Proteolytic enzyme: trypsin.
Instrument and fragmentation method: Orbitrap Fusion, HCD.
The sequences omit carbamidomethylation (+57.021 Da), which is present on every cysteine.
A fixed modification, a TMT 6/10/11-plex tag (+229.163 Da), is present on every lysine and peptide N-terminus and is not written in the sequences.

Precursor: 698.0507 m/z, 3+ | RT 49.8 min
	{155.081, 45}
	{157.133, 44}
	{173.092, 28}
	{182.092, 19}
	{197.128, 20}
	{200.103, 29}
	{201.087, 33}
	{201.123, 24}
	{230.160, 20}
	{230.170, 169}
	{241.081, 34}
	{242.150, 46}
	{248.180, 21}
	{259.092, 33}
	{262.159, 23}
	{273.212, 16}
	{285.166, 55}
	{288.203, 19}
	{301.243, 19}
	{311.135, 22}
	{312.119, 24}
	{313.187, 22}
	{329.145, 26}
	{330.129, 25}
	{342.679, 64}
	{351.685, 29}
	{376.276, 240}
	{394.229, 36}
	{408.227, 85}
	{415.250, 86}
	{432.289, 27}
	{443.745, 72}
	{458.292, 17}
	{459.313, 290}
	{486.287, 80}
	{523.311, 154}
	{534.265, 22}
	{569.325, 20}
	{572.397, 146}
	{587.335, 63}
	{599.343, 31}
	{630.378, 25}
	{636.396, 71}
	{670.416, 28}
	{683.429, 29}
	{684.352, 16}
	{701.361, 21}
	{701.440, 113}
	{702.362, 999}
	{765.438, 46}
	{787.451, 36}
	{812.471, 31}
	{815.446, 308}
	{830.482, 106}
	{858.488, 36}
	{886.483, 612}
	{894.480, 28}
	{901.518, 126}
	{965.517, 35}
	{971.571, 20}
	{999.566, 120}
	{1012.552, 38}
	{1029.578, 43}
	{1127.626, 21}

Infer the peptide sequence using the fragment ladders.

Neutral precursor mass: 2091.130 Da, from m/z 698.0507 at charge 3+.

Take water plus a proton (19.018) as the start and read the y series from the C-terminus:
y1 376.276: +357.258 = K(+229.16)
y2 523.311: +147.035 = M(+15.99)
y3 636.396: +113.085 = L/I
y4 765.438: +129.042 = E
y5 894.480: +129.042 = E
y6 965.517: +71.037 = A
Subtracting the last y ion from MH+: 1126.62 = a gap of unknown composition

The b series goes from the N-terminus, and its starting value is a proton (1.007):
b2 415.250: +414.243 = possibly A + N, or G + Q, after taking off the terminal +229.16
b3 486.287: +71.037 = A
b4 587.335: +101.048 = T
b5 702.362: +115.027 = D
b6 815.446: +113.084 = L/I
b7 886.483: +71.037 = A
b8 999.566: +113.083 = L/I
b9 1127.626: +128.060 = Q

Combined: [414.243]ATDLALQAEELM(ox)K. These steps give only the mass of each gap. Mass does not tell L from I, so L stands for either.

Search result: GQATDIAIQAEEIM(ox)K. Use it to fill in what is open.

(tmt)-GQ weighs 414.243, for the gap of 414.243.
Calculated mass 2091.129 Da; observed 2091.130 Da.

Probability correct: 99%
Peaks accounted for:
ion	m/z
y1	376.28
y2	523.31
y2^2	262.16
y3	636.40
y4	765.44
y5	894.48
y6	965.52
b2	415.25
b3	486.29
b4	587.34
b5	702.36
b6	815.45
b7	886.48
b8	999.57
b9	1127.63
y2-CH4SO	459.31
y2-CH4SO^2	230.16
y3-CH4SO	572.40
y4-CH4SO	701.44
y5-CH4SO	830.48
y6-CH4SO	901.52
y7-CH4SO	1029.58
b4-H2O	569.33
b5-H2O	684.35
a3	458.29
a6	787.45
a7	858.49
a8	971.57
internal AT-H2O	155.08
internal AT	173.09
internal QA	200.10
internal AE	201.09
internal EE-H2O	241.08
internal IQ	242.15
internal EE	259.09
internal QAE-H2O	311.14
internal AEE-H2O	312.12
internal AIQ	313.19
internal QAE	329.15
internal AEE	330.13
cleaved tag	230.17